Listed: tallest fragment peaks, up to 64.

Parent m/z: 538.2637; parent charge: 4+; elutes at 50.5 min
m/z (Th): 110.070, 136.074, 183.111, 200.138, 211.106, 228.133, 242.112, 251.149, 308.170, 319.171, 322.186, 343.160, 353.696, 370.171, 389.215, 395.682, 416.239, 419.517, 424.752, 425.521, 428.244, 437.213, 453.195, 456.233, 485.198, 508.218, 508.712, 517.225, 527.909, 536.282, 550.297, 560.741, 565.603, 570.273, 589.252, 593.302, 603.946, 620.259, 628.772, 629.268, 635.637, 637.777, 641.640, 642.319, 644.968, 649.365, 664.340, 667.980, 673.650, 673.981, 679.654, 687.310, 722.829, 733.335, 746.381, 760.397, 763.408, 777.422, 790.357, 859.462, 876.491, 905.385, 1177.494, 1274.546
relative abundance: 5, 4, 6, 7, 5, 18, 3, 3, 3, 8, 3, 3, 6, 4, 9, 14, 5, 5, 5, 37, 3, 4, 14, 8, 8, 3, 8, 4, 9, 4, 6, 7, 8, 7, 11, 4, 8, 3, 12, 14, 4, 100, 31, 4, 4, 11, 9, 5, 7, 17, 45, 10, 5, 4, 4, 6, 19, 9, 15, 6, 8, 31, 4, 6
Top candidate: INLDLHAVPGSQN[Deamidated]GYNHSGR - 99%
Mass error: -2.0 ppm; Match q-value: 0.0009; Neutral mass: 2149.026 Da; Stretches of unproven order: S18-R20
Peak labels: y3+ 319.171, y4+ 456.233, y5+ 570.273, y6+ 733.335, y7+ 790.357, y7++ 395.682, y8+ 905.385, y8++ 453.195, y9++ 517.225, y10++ 560.741, y11+ 1177.494, y11++ 589.252, y12+ 1274.546, y12++ 637.777, y12+++ 425.521, y13++ 687.310, y14++ 722.829, y15+++ 527.909, y16+++ 565.603, y17+++ 603.946, y18+++ 641.640, y19+++ 679.654, b2+ 228.133, b6++ 353.696, b7+ 777.422, b7++ 389.215, b8+ 876.491, y9-H2O++ 508.218, y9-NH3++ 508.712, y12-H2O++ 628.772, y12-NH3++ 629.268, b2-NH3+ 211.106, b7-NH3+ 760.397, b8-NH3+ 859.462, b11-H2O++ 550.297, a2+ 200.138, internal PGS 242.112, internal LH 251.149, internal HAV 308.170, internal LHA 322.186, internal NLD 343.160, internal PGSQ 370.171, internal DLHA 437.213, internal PGSQN[Deamidated] 485.198, immonium H 110.070, immonium Y 136.074

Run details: Organisms in this study: Yarrowia lipolytica and Rhodotorula toruloides. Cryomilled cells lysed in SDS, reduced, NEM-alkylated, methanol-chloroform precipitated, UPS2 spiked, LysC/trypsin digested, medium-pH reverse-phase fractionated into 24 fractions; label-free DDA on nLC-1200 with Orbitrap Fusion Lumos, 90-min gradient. The sample: strain: IFO0880; material: cells; method: label-free data-dependent acquisition, Orbitrap Fusion Lumos. Protein digestion was performed with trypsin. How were the ions fragmented? By HCD.